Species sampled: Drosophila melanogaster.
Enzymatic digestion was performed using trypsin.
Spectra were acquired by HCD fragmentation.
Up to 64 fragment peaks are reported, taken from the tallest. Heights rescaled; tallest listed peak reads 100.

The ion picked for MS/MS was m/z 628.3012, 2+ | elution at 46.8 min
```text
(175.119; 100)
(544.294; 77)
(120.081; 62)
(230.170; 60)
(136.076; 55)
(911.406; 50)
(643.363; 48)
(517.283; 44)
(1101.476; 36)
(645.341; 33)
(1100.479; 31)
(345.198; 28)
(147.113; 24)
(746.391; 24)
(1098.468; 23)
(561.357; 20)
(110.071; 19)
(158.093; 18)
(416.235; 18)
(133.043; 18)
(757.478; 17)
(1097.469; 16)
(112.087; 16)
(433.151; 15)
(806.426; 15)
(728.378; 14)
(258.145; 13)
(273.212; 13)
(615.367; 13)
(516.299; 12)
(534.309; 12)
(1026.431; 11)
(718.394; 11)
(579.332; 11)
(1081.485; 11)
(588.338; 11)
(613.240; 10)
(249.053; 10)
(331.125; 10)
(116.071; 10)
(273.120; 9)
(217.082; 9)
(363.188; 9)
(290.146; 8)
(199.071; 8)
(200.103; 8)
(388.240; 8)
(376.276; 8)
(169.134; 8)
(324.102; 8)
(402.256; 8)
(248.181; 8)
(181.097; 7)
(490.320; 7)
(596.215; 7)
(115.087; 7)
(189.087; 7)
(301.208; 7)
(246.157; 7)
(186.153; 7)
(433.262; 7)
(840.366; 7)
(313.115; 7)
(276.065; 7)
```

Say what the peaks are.
y1 175.119
y2 290.146
y4 613.240
y6 840.366
y7 911.406
b1 345.198
b2 416.235
b3 544.294
b4 643.363
b5 806.426
b7 1081.485
y1-NH3 158.093
y2-NH3 273.120
y3-NH3 433.151
y4-NH3 596.215
a2 388.240
a3 516.299
a4 615.367
AQ internal 200.103
C(cam)D internal 276.065
YC(cam) internal 324.102
Imm-R-NH3 112.087
Imm-C(cam) 133.043
Imm-Y 136.076
whole tag 230.170

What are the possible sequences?
(tmt)-DAQVYC(cam)DR (high, 99%)

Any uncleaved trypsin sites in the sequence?
No site was missed.

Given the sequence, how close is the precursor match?
Theoretical m/z 628.3006; mass error +1.0 ppm.

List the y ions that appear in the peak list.
y1, y2, y4, y6 and y7.